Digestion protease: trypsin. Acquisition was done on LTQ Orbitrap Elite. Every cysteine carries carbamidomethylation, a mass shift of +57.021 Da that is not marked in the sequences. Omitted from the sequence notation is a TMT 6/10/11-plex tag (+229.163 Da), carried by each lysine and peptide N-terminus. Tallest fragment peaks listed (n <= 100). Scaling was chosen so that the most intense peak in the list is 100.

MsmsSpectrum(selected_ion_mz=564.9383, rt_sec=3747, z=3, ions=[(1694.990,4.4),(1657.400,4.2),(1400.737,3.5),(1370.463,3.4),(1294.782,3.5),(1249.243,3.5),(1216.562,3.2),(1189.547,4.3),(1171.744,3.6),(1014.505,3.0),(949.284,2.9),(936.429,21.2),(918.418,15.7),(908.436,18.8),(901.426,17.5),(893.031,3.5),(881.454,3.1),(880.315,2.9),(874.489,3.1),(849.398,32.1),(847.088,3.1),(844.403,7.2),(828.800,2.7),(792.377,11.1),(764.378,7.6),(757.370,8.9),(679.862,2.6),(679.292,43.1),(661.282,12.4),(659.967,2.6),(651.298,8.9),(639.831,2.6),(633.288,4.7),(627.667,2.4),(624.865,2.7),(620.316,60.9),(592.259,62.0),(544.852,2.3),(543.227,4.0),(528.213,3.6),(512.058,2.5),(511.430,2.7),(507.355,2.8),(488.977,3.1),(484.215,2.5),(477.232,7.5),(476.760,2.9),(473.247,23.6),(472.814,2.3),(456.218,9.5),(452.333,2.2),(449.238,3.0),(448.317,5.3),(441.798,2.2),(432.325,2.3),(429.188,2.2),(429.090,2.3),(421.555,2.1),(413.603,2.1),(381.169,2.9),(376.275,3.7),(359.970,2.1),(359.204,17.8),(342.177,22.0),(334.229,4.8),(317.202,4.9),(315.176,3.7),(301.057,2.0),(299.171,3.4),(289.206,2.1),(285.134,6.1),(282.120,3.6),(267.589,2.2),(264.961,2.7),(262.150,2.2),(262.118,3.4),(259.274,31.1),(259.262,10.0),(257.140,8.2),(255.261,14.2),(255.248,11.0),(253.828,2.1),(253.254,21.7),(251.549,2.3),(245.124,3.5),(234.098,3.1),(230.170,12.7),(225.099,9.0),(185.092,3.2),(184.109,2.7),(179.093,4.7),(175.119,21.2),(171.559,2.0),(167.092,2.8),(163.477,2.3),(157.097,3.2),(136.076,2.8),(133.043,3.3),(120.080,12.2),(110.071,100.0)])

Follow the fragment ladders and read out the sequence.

Converting the precursor at m/z 564.9383 (3+) to neutral mass gives 1691.793 Da.

The y-ion series, read from the C-terminus, with a start of 19.018 (water plus a proton):
y1 175.119: +156.101 = R
y2 262.150: +87.031 = S
y3 359.204: +97.054 = P
y4 473.247: +114.043 = N
y5 620.316: +147.069 = F
y6 757.370: +137.054 = H
y7 844.403: +87.033 = S
y8 901.426: +57.023 = G
y9 1014.505: +113.079 = L/I
y11 1216.562: +202.057 = a gap that fits D + S (order open)
Last y ion to whole peptide (MH+): 476.24 = a gap that fits C(+57.02) + S, after taking off the terminal +229.16 (order open)

Beginning at a proton (1.007), read the b ions from the N-terminus:
b1 317.202: +316.195 = S with the terminal +229.16
b2 477.232: +160.030 = C(+57.02)
b3 592.259: +115.027 = D
b4 679.292: +87.033 = S
b5 792.377: +113.085 = L/I
b6 849.398: +57.021 = G
b7 936.429: +87.031 = S

The peptide assignment is SCDSLGSHFNPSR, for which the calculated mass is 1691.789 Da. Caveat: nothing in these steps tells L from I.

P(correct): 0.99
Matched peaks:
175.119,y1
262.150,y2
359.204,y3
473.247,y4
620.316,y5
757.370,y6
844.403,y7
901.426,y8
1014.505,y9
1216.562,y11
317.202,b1
477.232,b2
592.259,b3
679.292,b4
792.377,b5
849.398,b6
936.429,b7
245.124,y2-NH3
342.177,y3-NH3
456.218,y4-NH3
661.282,b4-H2O
918.418,b7-H2O
289.206,a1
449.238,a2
651.298,a4
764.378,a5
908.436,a7
157.097,internal PS-CO
185.092,internal PS
225.099,internal SH
257.140,internal HF-CO
262.118,internal FN
282.120,internal GSH
285.134,internal HF
429.188,internal GSHF
110.071,imm. H
120.080,imm. F
133.043,imm. C(cam)
230.170,tag ion